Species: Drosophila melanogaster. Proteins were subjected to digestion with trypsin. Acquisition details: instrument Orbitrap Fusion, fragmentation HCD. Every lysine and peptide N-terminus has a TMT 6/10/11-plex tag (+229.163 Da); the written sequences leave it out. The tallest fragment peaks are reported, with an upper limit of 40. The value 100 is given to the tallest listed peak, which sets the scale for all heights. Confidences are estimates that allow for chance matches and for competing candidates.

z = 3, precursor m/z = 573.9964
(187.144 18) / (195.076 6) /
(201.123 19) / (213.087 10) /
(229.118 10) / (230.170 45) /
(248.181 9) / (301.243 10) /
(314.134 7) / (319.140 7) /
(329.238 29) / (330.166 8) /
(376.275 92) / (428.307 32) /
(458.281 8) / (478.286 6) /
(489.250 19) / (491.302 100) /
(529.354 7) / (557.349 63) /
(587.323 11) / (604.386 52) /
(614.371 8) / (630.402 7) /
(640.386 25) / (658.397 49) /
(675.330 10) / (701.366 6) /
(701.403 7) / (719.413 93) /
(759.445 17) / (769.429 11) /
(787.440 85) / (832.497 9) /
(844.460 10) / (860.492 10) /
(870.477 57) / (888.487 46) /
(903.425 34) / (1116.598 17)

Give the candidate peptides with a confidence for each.
1. VVETETIDLDK (99%)

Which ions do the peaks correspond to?
491.30 y2
719.41 y4
376.28 y1
787.44 b5
557.35 b3
870.48 b6-18
604.39 y3
658.40 b4
888.49 b6
230.17 intact tag
428.31 b2
329.24 b1
640.39 b4-18
201.12 int. VE-28
759.45 a5
1116.60 b8
769.43 b5-18
229.12 int. VE
860.49 prec(2+)
301.24 a1
832.50 y5
330.17 int. VET
529.35 a3
701.40 y4-18
630.40 a4

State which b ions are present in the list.
b1, b2, b3, b4, b5, b6 and b8.

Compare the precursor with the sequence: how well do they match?
Theoretical m/z 573.9975; mass error -2.0 ppm.

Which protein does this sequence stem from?
Serrate RNA effector molecule homolog (Ars2, Q9V9K7), residues 492 to 502; the same sequence is also encoded elsewhere (other genes: 1).

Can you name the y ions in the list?
y1, y2, y3, y4 and y5.